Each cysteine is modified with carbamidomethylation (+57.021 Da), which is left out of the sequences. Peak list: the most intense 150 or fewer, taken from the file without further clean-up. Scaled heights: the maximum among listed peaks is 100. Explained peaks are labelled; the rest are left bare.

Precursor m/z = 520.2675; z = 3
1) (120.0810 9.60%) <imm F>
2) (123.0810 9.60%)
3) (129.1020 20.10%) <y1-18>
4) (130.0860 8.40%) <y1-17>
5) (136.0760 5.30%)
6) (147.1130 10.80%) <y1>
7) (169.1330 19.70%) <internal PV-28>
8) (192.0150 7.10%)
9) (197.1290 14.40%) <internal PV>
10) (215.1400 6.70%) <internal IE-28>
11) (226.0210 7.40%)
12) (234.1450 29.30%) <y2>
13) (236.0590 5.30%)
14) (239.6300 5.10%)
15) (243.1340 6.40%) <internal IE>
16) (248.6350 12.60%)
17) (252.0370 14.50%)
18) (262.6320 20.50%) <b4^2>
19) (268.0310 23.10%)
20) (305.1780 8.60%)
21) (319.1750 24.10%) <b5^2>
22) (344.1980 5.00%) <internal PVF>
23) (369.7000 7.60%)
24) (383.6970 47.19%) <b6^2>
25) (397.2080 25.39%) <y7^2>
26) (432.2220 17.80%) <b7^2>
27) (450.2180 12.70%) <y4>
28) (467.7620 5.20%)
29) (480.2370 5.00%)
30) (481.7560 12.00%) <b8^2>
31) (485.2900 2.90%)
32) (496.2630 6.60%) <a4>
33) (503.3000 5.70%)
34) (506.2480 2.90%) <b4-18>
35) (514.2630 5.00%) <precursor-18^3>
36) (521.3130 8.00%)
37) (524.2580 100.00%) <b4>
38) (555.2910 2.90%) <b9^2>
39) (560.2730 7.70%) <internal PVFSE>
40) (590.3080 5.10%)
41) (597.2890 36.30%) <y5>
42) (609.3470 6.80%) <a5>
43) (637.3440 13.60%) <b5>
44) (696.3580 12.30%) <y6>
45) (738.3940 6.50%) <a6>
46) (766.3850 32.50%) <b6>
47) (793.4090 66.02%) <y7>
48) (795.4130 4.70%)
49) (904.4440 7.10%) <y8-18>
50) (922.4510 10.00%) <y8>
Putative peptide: ERTHIEPVFSESK (confidence 0.99)
Precursor error: +1.2 ppm; Intensity explained: 81%; Backbone bonds with an ion: 8 of 12; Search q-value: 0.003; Specificity: one end was not made by the enzyme; Stretches of unproven order: E1-H4, S10-E11

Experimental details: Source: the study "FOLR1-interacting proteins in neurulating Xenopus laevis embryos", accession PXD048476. Material from Xenopus laevis was analysed. Stage 16 embryo lysates; FOLR1 immunoprecipitation with cross-linked protein G beads; short SDS-PAGE run; in-gel trypsin digestion; nanoLC C18 separation on Q Exactive Plus; top 15 HCD data-dependent acquisition; X! Tandem search. The digestion used trypsin.